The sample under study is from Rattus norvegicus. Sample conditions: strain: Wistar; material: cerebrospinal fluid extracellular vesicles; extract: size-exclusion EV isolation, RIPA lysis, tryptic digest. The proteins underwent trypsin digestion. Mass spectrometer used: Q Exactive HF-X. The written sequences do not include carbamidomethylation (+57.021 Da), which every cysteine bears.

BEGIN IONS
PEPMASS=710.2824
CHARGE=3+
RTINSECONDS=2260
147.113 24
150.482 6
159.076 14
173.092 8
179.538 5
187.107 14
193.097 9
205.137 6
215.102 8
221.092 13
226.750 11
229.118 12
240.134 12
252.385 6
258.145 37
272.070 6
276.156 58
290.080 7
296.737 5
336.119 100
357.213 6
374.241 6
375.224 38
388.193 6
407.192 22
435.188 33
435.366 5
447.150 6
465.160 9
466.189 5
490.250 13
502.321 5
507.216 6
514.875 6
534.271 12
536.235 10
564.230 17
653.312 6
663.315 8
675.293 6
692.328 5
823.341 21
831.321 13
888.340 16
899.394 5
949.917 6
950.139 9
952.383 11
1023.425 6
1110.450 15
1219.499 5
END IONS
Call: GSDRDGGADGMSAECECNIK
Conf.: secure, 99%
Mods: only the fixed ones | Elemental formula: C79H129N27O36S3 | Explained intensity: 20% | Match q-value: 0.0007 | Organism: Homo sapiens | Measured neutral mass: 2127.825 Da
Peaks accounted for: y1 at 147.113; y3 at 374.241; y4 at 534.271; y5 at 663.315; y6 at 823.341; y7 at 952.383; y8 at 1023.425; y9 at 1110.450; b9 at 831.321; b10 at 888.340; y3-NH3 at 357.213